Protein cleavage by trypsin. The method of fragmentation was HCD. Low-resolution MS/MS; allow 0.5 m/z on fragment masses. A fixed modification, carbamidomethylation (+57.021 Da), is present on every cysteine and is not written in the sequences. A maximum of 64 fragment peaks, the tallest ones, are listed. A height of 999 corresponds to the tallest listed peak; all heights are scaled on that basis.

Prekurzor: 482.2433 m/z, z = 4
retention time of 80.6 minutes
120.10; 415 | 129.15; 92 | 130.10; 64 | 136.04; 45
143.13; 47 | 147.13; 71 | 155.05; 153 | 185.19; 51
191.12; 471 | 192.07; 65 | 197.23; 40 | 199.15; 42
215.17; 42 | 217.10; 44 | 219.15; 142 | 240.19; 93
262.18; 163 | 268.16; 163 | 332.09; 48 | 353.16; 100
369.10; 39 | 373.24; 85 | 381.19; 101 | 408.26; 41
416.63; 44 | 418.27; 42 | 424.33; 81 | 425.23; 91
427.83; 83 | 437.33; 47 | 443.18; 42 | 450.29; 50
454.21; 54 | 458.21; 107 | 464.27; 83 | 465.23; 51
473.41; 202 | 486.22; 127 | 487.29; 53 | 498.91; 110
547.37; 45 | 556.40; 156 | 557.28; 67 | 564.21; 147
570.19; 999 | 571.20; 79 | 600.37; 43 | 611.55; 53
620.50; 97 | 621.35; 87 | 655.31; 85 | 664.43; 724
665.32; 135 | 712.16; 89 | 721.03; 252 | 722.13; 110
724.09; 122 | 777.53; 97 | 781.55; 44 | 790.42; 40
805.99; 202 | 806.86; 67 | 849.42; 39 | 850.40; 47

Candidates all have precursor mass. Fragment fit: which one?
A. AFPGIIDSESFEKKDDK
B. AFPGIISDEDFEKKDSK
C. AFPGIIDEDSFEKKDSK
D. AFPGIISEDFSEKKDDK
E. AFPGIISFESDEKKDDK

Option D, AFPGIISEDFSEKKDDK.

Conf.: 99%
What each peak is: 147.13 -> y1 | 262.18 -> y2 | 849.42 -> y7 | 425.23 -> y7^2 | 498.91 -> y8^2 | 556.40 -> y9^2 | 664.43 -> y11^2 | 721.03 -> y12^2 | 777.53 -> y13^2 | 805.99 -> y14^2 | 570.19 -> y15^3 | 219.15 -> b2 | 373.24 -> b4 | 486.22 -> b5 | 129.15 -> y1-H2O | 191.12 -> a2 | 120.10 -> imm. F